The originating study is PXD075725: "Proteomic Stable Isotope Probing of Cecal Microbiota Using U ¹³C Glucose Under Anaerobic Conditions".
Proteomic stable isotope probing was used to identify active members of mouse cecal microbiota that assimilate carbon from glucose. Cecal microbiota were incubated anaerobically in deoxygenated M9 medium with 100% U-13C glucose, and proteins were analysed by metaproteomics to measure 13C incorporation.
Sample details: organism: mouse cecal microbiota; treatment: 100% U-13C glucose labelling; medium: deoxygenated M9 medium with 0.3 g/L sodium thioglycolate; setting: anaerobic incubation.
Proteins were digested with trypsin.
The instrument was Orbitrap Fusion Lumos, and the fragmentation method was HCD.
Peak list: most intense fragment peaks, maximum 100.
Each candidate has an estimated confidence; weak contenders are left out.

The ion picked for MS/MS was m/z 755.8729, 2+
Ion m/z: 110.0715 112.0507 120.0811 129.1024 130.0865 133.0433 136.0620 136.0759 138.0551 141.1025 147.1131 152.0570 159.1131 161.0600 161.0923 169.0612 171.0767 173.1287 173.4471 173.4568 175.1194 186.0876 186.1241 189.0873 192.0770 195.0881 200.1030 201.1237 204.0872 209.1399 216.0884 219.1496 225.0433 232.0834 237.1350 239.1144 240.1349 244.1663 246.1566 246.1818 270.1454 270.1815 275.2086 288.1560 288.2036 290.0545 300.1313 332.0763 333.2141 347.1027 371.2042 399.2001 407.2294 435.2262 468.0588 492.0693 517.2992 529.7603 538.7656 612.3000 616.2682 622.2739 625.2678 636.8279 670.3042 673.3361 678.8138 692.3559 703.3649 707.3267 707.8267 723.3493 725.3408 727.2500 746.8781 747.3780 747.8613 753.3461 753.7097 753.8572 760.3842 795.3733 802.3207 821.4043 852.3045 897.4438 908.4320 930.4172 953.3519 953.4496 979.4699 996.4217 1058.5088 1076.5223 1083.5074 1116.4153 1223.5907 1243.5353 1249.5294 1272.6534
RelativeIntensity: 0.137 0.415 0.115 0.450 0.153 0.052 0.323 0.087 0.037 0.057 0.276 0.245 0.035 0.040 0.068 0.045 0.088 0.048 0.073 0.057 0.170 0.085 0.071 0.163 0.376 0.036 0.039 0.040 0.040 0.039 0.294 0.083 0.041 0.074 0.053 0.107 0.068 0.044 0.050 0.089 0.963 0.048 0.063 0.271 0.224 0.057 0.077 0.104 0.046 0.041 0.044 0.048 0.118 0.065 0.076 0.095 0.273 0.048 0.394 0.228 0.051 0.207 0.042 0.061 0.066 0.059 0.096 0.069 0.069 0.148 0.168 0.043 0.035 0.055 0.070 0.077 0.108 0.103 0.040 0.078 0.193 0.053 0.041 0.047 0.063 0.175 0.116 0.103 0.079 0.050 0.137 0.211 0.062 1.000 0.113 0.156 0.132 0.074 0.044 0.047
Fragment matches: {"147.1131": "y1 +K", "275.2086": "y2 +K", "692.3559": "y6", "821.4043": "y7 +E", "908.4320": "y8 +S", "979.4699": "y9 +A", "1076.5223": "y10 +P", "538.7656": "y10^2", "1223.5907": "y11 +F", "612.3000": "y11^2", "189.0873": "b2 +TS", "288.1560": "b3 +V", "435.2262": "b4 +F", "129.1024": "y1-H2O", "130.0865": "y1-NH3", "1058.5088": "y10-H2O", "529.7603": "y10-H2O^2", "171.0767": "b2-H2O", "270.1454": "b3-H2O", "161.0923": "a2", "407.2294": "a4", "120.0811": "F immonium"}
Ranked matches:
#1 TSVFPASENSSEKK (prob. 99%)
PTMs: none
Bonds covered: 9 of 13
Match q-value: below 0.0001
Order taken from the database: T1-S2, N9-E12
Looks chimeric with: VGIC(cam)GEHGGEPSSVK/2 at m/z 756.86, with y2 246.1818, b3 270.1815, y3 333.2141, y5 517.2992, y7 703.3649, y8 760.3842, y9 897.4438, b10 996.4217, y11 1083.5074, y12 1243.5353